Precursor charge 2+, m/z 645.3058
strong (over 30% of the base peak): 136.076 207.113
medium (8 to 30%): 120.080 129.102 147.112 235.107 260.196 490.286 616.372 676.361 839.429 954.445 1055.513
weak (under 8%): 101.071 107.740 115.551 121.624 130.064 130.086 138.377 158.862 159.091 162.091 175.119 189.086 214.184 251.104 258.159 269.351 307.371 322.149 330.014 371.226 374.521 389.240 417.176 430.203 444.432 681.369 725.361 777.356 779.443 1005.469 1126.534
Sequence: YATDYWTELK
How sure: secure, 99%
Theoretical neutral mass: 1288.5976 Da | Precursor mass error: -0.4 ppm | Explained intensity: 75% | Bond coverage: 9 of 9 | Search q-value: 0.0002 | Protein's organism: Aspergillus brasiliensis | Precursor neutral mass: 1288.597 Da | Order not shown by the fragments: none
Fragment annotation:
147.112 → y1
260.196 → y2
389.240 → y3
490.286 → y4
676.361 → y5
839.429 → y6
954.445 → y7
1055.513 → y8
1126.534 → y9
235.107 → b2
129.102 → y1-18
130.086 → y1-17
371.226 → y3-18
207.113 → a2
417.176 → int. WTE
136.076 → Y immonium
159.091 → W immonium

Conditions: Organism(s): Aspergillus brasiliensis CBS 101740. Experimental condition: strain: CBS 101740; material: conidia; treatment: pulsed light; dose: 1.24 J/cm2. The digest was prepared with trypsin. The instrument used was Q Exactive HF.